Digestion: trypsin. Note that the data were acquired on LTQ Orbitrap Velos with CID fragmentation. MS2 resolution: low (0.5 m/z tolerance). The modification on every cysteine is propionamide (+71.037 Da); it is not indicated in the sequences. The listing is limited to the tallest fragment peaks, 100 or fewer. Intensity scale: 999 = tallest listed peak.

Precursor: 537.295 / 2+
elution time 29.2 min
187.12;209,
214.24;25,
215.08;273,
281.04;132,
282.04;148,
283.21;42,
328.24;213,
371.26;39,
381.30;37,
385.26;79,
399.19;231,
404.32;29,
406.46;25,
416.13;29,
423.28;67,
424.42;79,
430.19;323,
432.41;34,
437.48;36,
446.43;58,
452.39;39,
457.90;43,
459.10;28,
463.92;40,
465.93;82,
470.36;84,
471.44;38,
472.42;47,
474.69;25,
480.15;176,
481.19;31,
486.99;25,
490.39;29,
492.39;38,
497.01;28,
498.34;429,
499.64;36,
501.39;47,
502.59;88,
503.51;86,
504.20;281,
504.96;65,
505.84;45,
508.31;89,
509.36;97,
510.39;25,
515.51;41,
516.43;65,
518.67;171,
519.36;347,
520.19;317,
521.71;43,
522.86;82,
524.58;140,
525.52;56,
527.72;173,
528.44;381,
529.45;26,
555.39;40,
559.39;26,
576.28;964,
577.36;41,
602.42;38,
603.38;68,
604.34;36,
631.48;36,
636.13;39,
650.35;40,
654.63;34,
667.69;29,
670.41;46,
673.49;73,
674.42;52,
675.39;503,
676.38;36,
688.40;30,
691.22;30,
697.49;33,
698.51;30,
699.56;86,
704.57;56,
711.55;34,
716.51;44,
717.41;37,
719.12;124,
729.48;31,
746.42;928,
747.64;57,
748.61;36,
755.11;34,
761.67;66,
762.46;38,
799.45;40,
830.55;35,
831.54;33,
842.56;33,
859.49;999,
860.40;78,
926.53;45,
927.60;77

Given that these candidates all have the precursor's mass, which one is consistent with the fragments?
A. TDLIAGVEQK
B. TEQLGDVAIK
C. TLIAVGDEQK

C.

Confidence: secure
Annotation: {"y8": 859.49, "y5": 576.28, "y7": 746.42, "y6": 675.39, "b5": 498.34, "precursor-H2O++": 528.44, "y4": 519.36, "y8++": 430.19, "b2": 215.08, "b4": 399.19, "b3": 328.24, "a2": 187.12, "a5": 470.36, "y8 13C": 860.40, "b7": 670.41, "y5 13C": 577.36, "b8": 799.45, "b6": 555.39, "a4": 371.26, "b4-H2O": 381.30, "y6 13C": 676.38, "y3": 404.32}